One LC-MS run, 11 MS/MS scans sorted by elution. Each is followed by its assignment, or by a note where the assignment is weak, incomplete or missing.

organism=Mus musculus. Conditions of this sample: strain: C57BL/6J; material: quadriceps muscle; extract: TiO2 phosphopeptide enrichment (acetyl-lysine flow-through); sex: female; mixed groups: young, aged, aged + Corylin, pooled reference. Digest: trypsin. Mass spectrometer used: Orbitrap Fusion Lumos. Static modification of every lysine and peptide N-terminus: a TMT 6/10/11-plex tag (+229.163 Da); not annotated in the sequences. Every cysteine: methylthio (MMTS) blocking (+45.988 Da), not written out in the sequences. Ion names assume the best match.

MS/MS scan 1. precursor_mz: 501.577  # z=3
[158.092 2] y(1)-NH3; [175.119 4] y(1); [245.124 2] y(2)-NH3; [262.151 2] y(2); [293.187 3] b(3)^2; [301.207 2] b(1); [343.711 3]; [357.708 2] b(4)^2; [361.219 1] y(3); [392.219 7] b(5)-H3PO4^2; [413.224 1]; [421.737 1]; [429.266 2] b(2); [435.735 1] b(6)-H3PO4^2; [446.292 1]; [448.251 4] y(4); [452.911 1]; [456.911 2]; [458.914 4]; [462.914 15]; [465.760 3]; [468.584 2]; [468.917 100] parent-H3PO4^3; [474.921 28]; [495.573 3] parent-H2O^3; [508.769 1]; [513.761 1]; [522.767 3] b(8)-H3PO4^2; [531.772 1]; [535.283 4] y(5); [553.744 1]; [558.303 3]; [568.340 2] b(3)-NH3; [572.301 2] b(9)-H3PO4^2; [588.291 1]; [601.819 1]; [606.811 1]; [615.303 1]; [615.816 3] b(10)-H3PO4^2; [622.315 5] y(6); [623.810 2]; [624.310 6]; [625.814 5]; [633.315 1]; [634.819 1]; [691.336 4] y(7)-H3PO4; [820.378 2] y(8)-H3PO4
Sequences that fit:
  AQRES[Phospho]SSSVSR, 0.99
Theoretical neutral mass: 1501.7089 Da
From protein: Titin (Ttn, A2ASS6)
Organism: Mus musculus

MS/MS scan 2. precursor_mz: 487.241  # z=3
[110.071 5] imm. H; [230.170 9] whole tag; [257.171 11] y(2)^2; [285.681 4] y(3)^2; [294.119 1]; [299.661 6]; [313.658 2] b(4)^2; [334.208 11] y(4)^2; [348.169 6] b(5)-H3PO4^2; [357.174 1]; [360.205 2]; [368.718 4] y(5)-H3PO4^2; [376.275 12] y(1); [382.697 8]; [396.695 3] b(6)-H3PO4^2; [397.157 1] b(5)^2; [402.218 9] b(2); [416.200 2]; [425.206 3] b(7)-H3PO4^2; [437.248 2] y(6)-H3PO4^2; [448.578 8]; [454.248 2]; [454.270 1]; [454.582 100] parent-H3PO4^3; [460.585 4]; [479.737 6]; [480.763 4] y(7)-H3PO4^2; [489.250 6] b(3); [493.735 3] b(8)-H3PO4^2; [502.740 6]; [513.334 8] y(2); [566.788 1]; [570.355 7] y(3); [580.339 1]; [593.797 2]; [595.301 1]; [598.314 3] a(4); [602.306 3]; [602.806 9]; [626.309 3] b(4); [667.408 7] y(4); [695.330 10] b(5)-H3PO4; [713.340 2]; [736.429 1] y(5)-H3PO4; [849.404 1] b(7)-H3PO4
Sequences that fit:
  GDSHS[Phospho]PGHK, 0.99
Theoretical neutral mass: 1458.7022 Da
From protein: Serine/arginine repetitive matrix protein 2 (Srrm2, Q8BTI8)
Organism: Mus musculus

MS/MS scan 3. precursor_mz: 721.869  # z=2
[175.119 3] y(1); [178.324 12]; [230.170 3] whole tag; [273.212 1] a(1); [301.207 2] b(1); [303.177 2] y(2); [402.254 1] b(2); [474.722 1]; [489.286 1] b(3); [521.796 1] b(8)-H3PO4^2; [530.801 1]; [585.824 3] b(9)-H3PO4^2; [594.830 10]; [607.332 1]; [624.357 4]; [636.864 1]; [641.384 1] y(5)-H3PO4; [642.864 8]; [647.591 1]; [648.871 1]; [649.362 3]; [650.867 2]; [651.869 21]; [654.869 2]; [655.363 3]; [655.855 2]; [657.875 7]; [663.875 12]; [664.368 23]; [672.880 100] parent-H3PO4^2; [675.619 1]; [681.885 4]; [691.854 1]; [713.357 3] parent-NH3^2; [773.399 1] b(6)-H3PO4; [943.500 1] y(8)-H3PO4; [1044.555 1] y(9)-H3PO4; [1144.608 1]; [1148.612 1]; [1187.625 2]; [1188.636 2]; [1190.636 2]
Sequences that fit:
  ATSQSS[Phospho]IRQR, 0.75
  ATSQS[Phospho]SIRQR, 0.20
These differ only in where the modification sits.
From protein: Thioredoxin-related transmembrane protein 1 (Tmx1, Q8VBT0)
Organism: Mus musculus

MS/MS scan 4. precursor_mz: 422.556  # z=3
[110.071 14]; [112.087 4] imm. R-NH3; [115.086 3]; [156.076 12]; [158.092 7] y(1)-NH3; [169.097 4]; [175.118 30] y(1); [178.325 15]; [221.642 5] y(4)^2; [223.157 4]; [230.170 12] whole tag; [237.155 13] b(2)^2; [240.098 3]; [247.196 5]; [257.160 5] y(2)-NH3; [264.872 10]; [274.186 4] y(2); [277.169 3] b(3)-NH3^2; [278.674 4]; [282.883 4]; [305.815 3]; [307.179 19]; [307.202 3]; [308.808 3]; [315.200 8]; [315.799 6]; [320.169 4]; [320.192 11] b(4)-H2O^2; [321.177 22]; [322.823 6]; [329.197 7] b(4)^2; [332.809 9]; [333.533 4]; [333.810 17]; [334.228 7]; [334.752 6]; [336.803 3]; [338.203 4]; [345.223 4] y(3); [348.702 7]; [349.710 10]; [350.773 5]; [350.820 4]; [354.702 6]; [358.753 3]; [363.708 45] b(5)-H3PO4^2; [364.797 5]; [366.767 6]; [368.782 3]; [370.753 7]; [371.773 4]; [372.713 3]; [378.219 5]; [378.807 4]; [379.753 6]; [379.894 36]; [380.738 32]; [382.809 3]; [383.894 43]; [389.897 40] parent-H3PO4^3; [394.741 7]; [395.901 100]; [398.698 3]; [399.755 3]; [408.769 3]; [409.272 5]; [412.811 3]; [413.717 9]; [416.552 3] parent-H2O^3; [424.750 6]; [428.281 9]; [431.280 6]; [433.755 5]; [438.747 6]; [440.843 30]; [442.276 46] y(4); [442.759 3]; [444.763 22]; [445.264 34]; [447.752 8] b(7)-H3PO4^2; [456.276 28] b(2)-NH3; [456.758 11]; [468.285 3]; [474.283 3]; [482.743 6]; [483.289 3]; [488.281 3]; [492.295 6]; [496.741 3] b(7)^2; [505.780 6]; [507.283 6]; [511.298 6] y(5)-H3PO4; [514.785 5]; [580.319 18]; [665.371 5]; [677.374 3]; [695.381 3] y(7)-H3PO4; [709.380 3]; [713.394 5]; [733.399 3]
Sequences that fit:
  SRPSS[Phospho]PAVR, 0.95
Theoretical neutral mass: 1264.6492 Da
From protein: Zinc finger Ran-binding domain-containing protein 2 (Zranb2, Q9R020)
Organism: Mus musculus

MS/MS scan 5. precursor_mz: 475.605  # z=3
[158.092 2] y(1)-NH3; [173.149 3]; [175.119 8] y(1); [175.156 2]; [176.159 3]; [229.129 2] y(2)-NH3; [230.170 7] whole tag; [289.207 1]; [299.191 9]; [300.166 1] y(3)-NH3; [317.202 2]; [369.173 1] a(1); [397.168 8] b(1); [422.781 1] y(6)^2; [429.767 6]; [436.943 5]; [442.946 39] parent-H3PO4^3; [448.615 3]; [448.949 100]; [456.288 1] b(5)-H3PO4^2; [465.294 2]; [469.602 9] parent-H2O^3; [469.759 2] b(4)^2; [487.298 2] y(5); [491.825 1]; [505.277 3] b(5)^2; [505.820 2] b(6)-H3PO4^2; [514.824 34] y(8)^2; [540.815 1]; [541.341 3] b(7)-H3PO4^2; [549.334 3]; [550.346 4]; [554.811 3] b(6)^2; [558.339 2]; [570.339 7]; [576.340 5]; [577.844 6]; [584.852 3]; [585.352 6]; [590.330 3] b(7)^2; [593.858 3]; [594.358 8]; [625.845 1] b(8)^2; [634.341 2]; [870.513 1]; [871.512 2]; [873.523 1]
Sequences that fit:
  S[Phospho]PSKAVAAR, 0.99
Theoretical neutral mass: 1423.7954 Da
From protein: Protein transport protein Sec61 subunit beta (Sec61b, Q9CQS8)
Organism: Mus musculus

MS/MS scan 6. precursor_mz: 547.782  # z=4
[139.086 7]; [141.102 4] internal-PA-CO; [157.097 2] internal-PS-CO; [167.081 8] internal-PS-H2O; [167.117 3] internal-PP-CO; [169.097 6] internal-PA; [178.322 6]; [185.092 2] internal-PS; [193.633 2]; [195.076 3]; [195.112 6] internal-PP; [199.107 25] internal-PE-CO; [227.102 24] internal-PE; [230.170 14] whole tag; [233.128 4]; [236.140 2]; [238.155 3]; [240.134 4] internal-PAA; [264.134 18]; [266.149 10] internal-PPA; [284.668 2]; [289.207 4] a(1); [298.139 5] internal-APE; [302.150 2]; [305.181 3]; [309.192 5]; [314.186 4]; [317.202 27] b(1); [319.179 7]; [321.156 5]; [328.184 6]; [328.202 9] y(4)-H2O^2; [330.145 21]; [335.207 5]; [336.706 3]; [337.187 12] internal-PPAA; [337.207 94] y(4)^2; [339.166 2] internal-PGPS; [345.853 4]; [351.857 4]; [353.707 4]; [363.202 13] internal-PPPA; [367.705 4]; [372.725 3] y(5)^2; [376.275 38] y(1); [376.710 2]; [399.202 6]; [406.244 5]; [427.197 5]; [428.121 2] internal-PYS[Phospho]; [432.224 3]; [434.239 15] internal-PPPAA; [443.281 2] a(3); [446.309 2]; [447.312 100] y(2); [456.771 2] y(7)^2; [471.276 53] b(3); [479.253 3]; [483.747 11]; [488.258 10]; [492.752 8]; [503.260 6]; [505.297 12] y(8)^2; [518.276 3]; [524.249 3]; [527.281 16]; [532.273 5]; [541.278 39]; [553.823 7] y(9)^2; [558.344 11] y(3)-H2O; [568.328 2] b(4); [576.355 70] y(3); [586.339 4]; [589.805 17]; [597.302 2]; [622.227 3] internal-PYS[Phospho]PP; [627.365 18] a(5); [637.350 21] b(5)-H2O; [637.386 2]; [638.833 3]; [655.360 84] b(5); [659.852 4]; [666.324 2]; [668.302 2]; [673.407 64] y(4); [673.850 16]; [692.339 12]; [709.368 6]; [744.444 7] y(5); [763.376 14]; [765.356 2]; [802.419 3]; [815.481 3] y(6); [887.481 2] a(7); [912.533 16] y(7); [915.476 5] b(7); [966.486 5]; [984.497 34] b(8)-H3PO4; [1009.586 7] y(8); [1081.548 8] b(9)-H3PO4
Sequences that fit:
  SPGPSPYS[Phospho]PPPAAPEAK, 0.98
Theoretical neutral mass: 2187.1019 Da
From protein: Proline-rich protein 33 (Prr33, Q8C494)
Organism: Mus musculus

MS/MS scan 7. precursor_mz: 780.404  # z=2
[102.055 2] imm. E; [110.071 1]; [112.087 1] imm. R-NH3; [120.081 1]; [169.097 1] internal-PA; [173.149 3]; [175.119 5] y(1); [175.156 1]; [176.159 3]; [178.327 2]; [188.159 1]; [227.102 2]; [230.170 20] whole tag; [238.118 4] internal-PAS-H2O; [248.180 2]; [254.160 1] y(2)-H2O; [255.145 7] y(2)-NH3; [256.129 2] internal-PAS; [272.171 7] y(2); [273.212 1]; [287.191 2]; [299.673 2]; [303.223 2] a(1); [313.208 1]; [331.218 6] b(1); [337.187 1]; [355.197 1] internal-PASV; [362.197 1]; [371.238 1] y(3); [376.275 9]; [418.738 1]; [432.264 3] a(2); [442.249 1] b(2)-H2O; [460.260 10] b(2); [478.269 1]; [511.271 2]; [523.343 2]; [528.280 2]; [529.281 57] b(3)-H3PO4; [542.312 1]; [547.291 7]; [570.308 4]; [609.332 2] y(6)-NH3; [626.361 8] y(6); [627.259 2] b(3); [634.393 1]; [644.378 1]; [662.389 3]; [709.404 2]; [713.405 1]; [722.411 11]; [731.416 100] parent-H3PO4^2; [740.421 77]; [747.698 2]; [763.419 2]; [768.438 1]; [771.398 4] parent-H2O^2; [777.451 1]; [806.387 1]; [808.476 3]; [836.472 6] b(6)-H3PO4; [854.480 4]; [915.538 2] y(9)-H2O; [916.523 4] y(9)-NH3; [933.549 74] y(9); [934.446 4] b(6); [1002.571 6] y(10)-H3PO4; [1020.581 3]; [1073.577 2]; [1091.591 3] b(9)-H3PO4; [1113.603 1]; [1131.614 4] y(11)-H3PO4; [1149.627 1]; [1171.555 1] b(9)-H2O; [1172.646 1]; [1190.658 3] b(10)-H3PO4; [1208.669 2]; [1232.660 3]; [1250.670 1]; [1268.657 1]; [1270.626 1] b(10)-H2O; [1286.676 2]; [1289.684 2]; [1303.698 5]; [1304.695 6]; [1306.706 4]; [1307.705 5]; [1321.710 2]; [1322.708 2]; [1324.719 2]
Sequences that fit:
  TES[Phospho]PPLPASVPR, 0.99
Theoretical neutral mass: 1558.7959 Da
From protein: ATP-dependent DNA helicase Q5 (Recql5, Q8VID5)
Organism: Mus musculus

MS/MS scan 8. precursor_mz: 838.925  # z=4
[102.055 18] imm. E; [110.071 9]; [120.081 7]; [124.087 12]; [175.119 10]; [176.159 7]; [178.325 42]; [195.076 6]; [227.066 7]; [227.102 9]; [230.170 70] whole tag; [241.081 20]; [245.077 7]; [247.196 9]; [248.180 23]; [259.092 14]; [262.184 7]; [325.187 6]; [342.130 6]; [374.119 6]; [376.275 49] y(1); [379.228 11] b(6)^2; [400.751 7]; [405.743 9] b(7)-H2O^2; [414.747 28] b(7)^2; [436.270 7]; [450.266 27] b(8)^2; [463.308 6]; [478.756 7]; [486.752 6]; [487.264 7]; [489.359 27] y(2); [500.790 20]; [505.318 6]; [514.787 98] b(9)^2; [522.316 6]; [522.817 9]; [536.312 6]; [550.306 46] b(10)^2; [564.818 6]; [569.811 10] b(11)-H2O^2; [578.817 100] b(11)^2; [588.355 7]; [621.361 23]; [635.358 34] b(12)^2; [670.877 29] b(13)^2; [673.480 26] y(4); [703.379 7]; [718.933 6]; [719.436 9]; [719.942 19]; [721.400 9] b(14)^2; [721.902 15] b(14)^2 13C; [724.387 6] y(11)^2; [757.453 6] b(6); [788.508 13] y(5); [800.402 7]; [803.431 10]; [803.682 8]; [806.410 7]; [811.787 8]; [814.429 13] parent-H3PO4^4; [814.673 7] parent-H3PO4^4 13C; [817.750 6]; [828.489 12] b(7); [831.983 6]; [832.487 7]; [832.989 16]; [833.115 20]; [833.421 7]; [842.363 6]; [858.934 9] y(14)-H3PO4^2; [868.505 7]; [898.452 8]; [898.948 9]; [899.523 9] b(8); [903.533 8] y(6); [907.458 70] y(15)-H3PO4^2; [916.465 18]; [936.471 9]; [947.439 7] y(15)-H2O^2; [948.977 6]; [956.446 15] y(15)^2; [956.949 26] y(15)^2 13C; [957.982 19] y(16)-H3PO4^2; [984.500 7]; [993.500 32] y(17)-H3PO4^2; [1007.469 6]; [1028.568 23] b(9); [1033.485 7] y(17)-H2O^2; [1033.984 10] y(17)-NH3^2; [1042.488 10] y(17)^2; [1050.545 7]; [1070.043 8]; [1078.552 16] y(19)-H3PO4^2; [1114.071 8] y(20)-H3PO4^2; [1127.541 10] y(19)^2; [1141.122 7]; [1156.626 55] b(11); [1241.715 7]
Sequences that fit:
  RAAAASAAEAGIATPGT[Phospho]EGERDSDDALLK, 0.55
  RAAAASAAEAGIATPGTEGERDS[Phospho]DDALLK, 0.40
These differ only in where the modification sits.

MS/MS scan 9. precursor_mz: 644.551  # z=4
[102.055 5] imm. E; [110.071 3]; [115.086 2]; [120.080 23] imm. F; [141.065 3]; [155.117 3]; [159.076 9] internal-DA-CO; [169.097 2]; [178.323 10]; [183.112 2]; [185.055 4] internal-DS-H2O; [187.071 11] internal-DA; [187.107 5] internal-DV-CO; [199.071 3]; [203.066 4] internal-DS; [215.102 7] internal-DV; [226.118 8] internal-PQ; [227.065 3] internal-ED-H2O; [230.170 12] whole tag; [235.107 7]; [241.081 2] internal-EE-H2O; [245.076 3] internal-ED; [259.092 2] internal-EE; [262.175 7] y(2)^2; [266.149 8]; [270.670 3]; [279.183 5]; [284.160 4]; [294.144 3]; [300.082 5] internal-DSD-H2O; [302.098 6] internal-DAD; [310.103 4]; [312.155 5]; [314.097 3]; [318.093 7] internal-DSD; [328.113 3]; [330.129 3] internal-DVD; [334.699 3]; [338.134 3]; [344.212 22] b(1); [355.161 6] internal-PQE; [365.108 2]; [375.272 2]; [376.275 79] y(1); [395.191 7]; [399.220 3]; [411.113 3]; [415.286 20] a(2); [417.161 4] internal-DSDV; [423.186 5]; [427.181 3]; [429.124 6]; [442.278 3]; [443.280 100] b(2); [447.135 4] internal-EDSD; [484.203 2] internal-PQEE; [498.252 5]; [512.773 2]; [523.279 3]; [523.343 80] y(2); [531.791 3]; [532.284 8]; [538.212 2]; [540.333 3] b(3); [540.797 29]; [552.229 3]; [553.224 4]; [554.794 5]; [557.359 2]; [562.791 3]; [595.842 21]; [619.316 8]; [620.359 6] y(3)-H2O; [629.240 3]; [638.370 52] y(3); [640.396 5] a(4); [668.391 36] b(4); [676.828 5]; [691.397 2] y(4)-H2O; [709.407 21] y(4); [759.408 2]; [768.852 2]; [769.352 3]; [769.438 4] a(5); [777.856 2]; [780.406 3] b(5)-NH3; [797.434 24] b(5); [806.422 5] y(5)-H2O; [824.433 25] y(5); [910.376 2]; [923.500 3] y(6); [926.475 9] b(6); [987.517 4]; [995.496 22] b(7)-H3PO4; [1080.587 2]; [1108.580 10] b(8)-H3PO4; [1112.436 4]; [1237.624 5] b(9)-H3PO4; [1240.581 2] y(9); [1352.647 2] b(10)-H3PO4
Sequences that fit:
  NVPQEES[Phospho]LEDSDVDADFK, 0.99
Theoretical neutral mass: 2574.1780 Da
From protein: Importin subunit alpha-4 (Kpna3, O35344)
Organism: Mus musculus

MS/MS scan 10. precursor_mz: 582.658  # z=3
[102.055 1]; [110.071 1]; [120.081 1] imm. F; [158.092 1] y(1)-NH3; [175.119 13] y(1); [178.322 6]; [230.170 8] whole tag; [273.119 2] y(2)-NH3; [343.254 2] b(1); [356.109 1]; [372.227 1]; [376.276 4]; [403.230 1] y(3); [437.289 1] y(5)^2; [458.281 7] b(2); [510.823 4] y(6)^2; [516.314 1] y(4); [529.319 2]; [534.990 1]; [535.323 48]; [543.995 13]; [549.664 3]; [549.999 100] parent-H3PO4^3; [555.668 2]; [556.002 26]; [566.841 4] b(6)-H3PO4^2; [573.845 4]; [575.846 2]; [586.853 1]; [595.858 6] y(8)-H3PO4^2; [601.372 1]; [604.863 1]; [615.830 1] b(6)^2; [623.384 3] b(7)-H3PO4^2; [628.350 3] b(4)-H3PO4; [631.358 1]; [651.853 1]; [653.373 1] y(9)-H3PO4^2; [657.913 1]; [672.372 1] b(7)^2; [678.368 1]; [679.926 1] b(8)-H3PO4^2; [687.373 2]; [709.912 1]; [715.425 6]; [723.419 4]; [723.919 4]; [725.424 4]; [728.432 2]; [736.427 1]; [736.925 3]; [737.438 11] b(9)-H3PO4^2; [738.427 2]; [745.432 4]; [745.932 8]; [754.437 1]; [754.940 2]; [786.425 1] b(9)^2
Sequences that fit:
  LDTS[Phospho]FKILDR, 0.65
  LDT[Phospho]SFKILDR, 0.30
These differ only in where the modification sits.
From protein: Beclin-1 (Becn1, O88597)
Organism: Mus musculus

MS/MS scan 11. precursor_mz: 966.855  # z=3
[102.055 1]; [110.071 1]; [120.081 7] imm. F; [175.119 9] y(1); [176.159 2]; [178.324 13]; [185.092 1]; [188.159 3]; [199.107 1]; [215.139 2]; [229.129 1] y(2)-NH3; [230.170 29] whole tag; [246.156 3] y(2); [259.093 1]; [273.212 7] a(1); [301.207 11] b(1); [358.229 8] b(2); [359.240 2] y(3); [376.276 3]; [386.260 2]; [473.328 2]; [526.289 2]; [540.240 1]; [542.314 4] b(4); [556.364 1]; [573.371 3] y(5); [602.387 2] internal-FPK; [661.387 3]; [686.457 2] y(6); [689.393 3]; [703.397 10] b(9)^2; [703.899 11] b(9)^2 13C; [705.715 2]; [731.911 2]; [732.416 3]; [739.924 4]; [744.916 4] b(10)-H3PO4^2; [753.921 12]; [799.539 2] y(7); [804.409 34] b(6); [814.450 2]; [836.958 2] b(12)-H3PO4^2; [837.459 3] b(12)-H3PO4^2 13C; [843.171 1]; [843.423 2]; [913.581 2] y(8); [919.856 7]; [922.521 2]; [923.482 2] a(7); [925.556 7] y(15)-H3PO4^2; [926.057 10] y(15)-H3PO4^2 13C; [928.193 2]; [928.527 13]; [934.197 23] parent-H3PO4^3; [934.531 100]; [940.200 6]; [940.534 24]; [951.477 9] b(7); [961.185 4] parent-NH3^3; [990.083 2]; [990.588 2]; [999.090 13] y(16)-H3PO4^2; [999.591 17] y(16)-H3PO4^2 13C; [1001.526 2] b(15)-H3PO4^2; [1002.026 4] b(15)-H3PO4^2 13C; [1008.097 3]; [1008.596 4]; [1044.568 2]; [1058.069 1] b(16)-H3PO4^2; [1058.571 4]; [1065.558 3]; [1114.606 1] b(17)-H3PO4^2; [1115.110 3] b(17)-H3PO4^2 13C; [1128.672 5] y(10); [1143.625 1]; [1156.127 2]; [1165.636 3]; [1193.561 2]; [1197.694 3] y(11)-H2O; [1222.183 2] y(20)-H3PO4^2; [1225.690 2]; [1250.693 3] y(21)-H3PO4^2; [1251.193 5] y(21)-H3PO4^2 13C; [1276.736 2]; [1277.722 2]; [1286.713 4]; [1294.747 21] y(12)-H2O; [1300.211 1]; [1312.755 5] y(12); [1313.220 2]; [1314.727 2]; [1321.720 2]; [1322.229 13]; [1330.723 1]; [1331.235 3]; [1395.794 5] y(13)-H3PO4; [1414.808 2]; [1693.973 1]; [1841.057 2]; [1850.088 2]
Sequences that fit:
  AGPSFDFPKT[Phospho]PSSQNLLTLLAR, 0.70
  AGPSFDFPKTPS[Phospho]SQNLLTLLAR, 0.30
These differ only in where the modification sits.
From protein: Serine/threonine-protein kinase ULK1 (Ulk1, O70405)
Organism: Mus musculus